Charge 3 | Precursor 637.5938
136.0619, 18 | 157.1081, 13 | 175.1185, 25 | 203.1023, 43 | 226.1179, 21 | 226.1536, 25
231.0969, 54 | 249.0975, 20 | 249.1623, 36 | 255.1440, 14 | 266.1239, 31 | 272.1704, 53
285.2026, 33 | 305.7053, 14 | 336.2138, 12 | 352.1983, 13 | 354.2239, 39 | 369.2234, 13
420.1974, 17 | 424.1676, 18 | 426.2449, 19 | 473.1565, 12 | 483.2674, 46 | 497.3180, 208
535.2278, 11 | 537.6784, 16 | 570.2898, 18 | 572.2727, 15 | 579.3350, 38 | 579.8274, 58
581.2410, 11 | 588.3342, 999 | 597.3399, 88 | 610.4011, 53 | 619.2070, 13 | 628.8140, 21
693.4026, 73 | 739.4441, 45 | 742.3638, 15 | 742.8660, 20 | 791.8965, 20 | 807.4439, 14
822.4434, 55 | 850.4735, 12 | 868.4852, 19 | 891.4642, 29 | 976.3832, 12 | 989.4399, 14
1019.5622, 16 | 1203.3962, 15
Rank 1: HQAT[Phospho]DS[Phospho]ENEELPKPR, probability 99%
Modified residues: phosphorylation on T4 and phosphorylation on S6 | Chemical formula: C72H117N23O34P2 | Theoretical neutral mass: 1909.7609 Da | Precursor error: -0.7 ppm | Matched intensity: 25% | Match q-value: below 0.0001 | Source protein: Protein IWS1 homolog (IWS1, G7NB48) | Protein positions: 258-272 | Taxon: Macaca mulatta | Residues the ladder does not order: H1-Q2, A3-N8, P12-K13
Fragment annotation:
y1+	175.1185
y2+	272.1704
y4+	497.3180
y4++	249.1623
y5+	610.4011
y5++	305.7053
y6+	739.4441
y7+	868.4852
b2+	266.1239
y1-H2O+	157.1081
y2-NH3+	255.1440
y7-H2O+	850.4735
b2-NH3+	249.0975
b4-H3PO4+	420.1974
b5-H3PO4+	535.2278
b8-H3PO4++	473.1565
b9-H3PO4++	537.6784
b10-H3PO4+	1203.3962

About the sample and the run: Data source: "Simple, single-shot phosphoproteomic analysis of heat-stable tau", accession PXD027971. Species in the dataset: Macaca mulatta and Rattus norvegicus. The sample: material: dorsolateral prefrontal cortex; time: 25.3 years of age; age group: aged; extract: heat-stable fraction, TiO2 phosphopeptide enrichment. Proteins were digested with trypsin. The instrument in this experiment was Q Exactive.